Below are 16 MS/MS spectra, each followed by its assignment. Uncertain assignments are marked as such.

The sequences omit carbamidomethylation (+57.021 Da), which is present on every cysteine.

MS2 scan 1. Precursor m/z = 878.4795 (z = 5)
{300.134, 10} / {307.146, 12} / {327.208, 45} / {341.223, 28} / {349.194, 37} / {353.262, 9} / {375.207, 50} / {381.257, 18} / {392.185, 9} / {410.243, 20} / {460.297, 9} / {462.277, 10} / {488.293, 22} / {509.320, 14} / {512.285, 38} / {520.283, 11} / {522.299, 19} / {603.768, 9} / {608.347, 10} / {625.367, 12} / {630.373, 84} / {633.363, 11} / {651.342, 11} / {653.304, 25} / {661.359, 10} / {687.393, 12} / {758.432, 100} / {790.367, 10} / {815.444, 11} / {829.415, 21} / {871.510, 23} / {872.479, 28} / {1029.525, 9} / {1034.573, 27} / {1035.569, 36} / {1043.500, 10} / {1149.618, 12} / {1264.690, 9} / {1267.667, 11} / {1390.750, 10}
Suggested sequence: unidentified

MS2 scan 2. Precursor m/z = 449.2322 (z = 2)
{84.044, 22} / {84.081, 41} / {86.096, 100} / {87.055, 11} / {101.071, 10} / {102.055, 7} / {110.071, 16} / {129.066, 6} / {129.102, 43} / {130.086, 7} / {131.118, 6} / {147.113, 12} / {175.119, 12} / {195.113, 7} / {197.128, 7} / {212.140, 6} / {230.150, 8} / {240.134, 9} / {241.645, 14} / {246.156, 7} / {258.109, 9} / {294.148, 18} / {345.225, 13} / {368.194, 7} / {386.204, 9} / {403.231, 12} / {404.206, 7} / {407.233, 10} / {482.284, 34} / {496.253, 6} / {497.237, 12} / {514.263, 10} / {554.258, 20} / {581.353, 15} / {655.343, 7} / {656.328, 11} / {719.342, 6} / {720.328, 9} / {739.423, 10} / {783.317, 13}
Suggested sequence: unidentified

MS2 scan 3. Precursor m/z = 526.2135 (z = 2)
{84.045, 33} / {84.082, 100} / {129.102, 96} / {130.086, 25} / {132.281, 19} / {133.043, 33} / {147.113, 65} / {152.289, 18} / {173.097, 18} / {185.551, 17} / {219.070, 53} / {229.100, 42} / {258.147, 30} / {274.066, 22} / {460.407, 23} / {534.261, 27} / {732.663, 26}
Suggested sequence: not identified

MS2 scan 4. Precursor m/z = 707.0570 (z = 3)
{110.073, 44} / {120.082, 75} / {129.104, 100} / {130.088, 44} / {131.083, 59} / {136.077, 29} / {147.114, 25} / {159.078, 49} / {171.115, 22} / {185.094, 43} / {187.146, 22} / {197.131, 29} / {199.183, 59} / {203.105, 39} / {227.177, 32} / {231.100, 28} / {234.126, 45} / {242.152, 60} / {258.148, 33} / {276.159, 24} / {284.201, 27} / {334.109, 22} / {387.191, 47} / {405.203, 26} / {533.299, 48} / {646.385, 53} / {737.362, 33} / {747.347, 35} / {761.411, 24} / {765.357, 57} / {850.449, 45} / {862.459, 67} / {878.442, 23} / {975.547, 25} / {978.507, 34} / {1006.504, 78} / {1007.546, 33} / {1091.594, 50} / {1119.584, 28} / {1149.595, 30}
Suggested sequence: IAGLLLTTECAITDIKEEK via the M+1 peak, probability 99%
Assignments: 129.104: y1-H2O | 130.088: y1-NH3 | 147.114: y1 | 203.105: y3++ | 242.152: b3 | 258.148: y2-H2O | 276.159: y2 | 284.201: int GLL | 387.191: y3-H2O | 405.203: y3 | 533.299: y4 | 646.385: y5 | 761.411: y6 | 862.459: y7 | 975.547: y8

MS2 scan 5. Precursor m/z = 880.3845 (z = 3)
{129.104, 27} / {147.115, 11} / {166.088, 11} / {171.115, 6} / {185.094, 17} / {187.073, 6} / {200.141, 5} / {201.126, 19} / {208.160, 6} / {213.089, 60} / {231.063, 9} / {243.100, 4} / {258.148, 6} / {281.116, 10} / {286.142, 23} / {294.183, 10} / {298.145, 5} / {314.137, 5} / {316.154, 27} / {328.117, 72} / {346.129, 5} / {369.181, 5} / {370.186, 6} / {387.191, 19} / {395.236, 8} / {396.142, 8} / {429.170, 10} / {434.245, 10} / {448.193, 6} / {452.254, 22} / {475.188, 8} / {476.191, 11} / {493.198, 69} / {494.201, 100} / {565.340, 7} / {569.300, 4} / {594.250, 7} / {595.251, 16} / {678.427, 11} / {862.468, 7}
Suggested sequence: no reliable match

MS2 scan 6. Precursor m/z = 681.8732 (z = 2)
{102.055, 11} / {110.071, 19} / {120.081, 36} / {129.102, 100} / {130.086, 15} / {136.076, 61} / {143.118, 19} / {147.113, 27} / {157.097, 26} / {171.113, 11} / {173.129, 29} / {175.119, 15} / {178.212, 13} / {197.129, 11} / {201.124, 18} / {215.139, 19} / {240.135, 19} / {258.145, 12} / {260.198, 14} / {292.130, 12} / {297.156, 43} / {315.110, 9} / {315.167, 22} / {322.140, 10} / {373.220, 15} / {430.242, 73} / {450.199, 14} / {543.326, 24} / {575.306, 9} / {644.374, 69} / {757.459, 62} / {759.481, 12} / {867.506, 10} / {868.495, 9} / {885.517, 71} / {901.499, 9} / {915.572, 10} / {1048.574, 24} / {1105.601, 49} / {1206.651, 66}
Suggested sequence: no confident match

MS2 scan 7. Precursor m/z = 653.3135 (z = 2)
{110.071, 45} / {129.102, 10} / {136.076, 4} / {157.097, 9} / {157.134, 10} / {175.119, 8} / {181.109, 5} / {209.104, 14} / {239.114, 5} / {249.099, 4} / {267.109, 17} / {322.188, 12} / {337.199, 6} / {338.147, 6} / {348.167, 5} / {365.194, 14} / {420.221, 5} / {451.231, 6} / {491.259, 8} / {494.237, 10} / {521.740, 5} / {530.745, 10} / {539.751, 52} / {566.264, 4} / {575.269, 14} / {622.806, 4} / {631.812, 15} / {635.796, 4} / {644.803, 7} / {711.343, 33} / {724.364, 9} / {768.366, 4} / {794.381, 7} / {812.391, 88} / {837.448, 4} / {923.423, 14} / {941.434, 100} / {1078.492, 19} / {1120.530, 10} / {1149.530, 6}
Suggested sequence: [+42.0106]-LAHETGYATGSR via the M+1 peak, probability 90%
Assignments: 110.071: imm. H | 136.076: imm. Y | 175.119: y1 | 181.109: int AH-CO | 209.104: int AH | 239.114: int HE-CO | 249.099: int HE-H2O | 267.109: int HE | 338.147: int AHE | 420.221: y4 | 491.259: y5 | 530.745: y10-H2O++ | 539.751: y10++ | 566.264: y11-H2O++ | 575.269: y11++ | 711.343: y7 | 794.381: y8-H2O | 812.391: y8 | 923.423: y9-H2O | 941.434: y9 | 1078.492: y10 | 1149.530: y11

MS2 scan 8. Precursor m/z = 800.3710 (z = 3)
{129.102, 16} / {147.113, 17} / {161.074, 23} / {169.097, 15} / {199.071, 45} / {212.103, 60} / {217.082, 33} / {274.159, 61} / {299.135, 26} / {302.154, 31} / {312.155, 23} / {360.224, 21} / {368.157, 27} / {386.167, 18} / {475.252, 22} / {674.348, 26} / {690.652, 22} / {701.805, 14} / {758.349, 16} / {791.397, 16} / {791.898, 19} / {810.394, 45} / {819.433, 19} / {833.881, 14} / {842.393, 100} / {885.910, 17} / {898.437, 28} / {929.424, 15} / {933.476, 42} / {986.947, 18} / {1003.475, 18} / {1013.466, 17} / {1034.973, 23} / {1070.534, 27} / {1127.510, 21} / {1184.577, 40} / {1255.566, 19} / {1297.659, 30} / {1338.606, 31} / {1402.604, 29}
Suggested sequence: ESLPNSSPAIM[+15.9949]QNDSHAQN[+0.9840]NVK via the M+1 peak, probability 90%; ESLPNSSPAIM[+15.9949]QNDSHAQNN[+0.9840]VK via the M+1 peak, probability 5%
Assignments, assuming the first: 129.102: y1-H2O | 147.113: y1 | 169.097: int PA | 199.071: b2-H2O | 212.103: int PN | 217.082: b2 | 299.135: int PNS | 312.155: b3-H2O | 360.224: y3 | 386.167: int PNSS | 475.252: y4 | 674.348: y6 | 701.805: y12++ | 758.349: y13++ | 810.394: y15-CH4SO++ | 833.881: y15-NH3++ | 842.393: y15++ | 885.910: y16++ | 898.437: y8 | 929.424: y17++ | 1013.466: y9 | 1034.973: y19++ | 1127.510: y10 | 1255.566: y11 | 1338.606: y12-CH4SO | 1402.604: y12

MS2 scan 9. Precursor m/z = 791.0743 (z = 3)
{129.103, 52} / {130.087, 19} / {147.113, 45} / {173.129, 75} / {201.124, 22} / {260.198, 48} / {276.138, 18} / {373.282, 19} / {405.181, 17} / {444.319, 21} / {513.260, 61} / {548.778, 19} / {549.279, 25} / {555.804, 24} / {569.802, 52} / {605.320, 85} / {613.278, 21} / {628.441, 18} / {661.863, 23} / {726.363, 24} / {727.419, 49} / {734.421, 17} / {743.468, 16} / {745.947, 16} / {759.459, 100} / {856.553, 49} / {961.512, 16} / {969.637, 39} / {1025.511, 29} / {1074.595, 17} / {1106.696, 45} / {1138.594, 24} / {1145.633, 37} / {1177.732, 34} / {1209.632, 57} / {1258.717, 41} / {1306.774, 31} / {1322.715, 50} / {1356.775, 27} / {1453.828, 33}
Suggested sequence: no confident match

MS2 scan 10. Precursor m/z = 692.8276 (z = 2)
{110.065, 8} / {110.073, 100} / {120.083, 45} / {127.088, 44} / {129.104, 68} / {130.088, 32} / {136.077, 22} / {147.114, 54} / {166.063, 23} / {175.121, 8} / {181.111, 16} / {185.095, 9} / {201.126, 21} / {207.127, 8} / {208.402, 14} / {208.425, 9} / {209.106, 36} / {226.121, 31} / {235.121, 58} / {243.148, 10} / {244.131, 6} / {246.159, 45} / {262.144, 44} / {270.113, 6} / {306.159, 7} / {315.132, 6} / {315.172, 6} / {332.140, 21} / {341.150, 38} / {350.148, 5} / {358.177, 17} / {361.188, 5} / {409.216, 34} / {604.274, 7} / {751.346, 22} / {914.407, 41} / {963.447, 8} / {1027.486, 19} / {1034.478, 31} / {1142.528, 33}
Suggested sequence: unknown

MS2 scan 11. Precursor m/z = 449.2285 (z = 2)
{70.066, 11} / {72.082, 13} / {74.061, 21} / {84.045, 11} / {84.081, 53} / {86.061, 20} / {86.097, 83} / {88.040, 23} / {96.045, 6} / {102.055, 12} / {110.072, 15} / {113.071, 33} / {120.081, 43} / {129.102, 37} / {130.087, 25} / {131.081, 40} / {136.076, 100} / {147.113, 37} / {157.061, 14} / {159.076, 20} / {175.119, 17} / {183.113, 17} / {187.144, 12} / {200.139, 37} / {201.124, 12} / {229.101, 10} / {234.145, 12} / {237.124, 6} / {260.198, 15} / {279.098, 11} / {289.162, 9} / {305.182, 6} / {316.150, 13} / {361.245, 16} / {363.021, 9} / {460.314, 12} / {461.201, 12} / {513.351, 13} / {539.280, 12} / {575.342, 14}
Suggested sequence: no peptide assigned

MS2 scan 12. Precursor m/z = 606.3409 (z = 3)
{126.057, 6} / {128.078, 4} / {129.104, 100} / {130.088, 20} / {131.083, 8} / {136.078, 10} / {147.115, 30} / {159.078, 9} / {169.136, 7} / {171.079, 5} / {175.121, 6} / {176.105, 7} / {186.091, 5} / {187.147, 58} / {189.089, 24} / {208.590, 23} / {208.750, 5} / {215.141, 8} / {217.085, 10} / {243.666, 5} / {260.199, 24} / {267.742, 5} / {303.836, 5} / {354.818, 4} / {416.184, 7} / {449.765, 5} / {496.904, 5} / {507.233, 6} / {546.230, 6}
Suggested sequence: no peptide assigned

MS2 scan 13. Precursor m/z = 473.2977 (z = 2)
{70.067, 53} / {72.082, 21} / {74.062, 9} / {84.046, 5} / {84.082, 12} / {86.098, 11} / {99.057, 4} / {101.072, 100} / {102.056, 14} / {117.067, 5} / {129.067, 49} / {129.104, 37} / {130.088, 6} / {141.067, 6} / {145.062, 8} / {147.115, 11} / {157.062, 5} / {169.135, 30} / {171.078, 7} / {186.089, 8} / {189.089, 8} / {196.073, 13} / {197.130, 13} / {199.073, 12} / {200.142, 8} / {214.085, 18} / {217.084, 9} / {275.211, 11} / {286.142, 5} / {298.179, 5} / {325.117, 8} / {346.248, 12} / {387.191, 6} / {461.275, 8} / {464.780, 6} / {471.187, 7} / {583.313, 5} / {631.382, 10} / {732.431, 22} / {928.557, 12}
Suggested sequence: unknown

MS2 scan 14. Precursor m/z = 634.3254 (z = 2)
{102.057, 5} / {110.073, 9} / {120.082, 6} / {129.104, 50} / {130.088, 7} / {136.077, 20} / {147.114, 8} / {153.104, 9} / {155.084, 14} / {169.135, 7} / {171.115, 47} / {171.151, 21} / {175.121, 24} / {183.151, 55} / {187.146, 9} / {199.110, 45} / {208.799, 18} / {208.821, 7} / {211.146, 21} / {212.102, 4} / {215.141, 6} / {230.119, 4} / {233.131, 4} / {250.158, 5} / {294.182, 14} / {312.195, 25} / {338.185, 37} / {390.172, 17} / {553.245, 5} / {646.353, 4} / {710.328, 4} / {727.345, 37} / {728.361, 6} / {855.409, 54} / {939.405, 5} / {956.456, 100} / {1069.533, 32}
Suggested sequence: none found

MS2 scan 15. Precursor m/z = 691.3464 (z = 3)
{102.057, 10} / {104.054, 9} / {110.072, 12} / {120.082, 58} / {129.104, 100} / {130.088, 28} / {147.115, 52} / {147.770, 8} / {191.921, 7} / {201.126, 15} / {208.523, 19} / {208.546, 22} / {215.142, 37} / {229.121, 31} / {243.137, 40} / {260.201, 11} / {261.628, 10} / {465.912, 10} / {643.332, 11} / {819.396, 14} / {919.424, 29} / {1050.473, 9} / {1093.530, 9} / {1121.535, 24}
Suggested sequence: not identified

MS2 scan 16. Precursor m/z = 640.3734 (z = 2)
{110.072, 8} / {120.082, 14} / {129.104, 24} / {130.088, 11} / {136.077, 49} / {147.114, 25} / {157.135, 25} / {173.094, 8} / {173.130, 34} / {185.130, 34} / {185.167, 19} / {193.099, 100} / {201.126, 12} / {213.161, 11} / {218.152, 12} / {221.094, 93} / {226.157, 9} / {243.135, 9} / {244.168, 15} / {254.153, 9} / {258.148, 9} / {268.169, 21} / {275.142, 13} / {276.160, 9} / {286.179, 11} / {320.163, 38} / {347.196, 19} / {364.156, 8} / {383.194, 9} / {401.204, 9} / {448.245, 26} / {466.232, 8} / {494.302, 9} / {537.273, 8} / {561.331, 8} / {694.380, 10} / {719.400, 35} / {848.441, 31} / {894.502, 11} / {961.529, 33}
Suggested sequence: no peptide assigned

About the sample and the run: The analysed material came from Borreliella burgdorferi. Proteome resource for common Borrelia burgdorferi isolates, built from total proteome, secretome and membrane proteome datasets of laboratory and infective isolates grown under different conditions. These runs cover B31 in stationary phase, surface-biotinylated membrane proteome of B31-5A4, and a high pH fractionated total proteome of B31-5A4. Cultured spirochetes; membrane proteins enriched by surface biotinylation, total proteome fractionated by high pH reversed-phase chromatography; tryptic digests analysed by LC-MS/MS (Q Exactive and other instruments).